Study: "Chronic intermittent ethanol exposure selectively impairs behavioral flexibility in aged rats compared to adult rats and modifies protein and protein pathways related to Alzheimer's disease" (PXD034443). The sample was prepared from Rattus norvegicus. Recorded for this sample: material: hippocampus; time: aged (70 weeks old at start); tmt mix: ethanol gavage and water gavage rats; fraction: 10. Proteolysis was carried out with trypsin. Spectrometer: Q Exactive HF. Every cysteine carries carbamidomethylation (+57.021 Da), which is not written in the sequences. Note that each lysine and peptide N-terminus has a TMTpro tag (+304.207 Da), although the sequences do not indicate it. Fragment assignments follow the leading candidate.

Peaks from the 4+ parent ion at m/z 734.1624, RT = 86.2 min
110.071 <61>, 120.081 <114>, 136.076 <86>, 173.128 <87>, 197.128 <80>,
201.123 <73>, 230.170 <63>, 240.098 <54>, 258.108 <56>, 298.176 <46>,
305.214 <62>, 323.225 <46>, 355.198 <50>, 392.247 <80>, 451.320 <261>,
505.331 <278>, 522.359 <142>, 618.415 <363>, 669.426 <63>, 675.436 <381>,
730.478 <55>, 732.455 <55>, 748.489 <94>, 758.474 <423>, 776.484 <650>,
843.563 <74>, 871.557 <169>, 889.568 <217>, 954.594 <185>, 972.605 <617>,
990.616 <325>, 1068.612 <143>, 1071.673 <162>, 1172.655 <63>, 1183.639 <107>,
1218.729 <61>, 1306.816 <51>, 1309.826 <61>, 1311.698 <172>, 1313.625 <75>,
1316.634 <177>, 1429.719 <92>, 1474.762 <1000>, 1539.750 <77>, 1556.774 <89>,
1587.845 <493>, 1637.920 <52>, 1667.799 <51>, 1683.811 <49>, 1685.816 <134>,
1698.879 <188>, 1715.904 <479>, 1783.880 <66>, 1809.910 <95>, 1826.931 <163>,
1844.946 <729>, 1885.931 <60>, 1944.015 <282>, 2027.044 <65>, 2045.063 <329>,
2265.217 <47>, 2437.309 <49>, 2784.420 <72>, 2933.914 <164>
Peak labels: y1 +K at 451.32; y2 +A at 522.36; y3 +F at 669.43; y6 +RDQ at 1068.61; y7 +D at 1183.64; y8 +Q at 1311.70; y9 +Y at 1474.76; y10 +I at 1587.85; y11 +Q at 1715.90; y12 +E at 1844.95; y13 +V at 1944.02; y14 +T at 2045.06; b1 +S at 392.25; b2 +I at 505.33; b3 +L at 618.42; b4 +G at 675.44; b5 +T at 776.48; b6 +L at 889.57; b7 +T at 990.62; b9 +VE at 1218.73; b17 at 2265.22; y11-NH3 at 1698.88; y12-H2O at 1826.93; y14-H2O at 2027.04; b5-H2O at 758.47; b6-H2O at 871.56; b7-H2O at 972.61; b8-H2O at 1071.67; a5 at 748.49; TV-CO internal at 173.13; TV internal at 201.12; EQ-H2O internal at 240.10; EQ internal at 258.11; immonium F at 120.08; immonium Y at 136.08; cleaved tag at 305.21
Best match: SILGTLTVEQIYQDRDQFAK
How sure: 99%
Alternatives: none
PTMs: only the fixed ones
Chemical formula: C119[13C]14H215N29[15N]4O40
Share of listed intensity explained: 80%
Species: Rattus norvegicus
Neutral mass: 2932.620 Da